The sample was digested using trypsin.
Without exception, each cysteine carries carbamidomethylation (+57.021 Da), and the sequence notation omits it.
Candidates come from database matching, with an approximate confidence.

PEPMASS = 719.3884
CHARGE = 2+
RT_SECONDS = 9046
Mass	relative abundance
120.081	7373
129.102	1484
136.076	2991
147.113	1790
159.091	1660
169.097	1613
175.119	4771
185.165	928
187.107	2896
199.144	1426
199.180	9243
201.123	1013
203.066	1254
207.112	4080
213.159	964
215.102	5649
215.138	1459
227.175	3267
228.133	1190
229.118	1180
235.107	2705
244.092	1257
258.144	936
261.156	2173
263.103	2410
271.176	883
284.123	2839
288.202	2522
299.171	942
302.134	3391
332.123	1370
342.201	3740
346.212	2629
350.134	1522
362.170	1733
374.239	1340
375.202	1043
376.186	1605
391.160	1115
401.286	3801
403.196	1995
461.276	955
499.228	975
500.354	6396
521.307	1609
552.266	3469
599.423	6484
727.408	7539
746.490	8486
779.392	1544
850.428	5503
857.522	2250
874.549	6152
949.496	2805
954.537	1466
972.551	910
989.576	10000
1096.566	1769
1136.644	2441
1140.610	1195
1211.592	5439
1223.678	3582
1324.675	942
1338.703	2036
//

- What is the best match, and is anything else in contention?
  VDSFDQFVVLLR (confident, 99%)

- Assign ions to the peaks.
  175.119 y1, 288.202 y2, 401.286 y3, 500.354 y4, 599.423 y5, 746.490 y6, 874.549 y7, 989.576 y8, 1136.644 y9, 1223.678 y10, 1338.703 y11, 215.102 b2, 302.134 b3, 271.176 y2-NH3, 857.522 y7-NH3, 972.551 y8-NH3, 284.123 b3-H2O, 187.107 a2, 185.165 int(VL-CO), 199.144 int(VV), 199.180 int(LL-CO), 203.066 int(DS), 207.112 int(SF-CO), 213.159 int(VL), 227.175 int(LL), 235.107 int(SF), 244.092 int(DQ), 263.103 int(FD), 332.123 int(DSF-H2O), 346.212 int(FVV), 350.134 int(DSF), 375.202 int(QFV), 391.160 int(FDQ), 120.081 imm F

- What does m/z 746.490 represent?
  The ion y6 gives the peak at m/z 746.490; it corresponds to the last 6 residues (FVVLLR), charge 1+.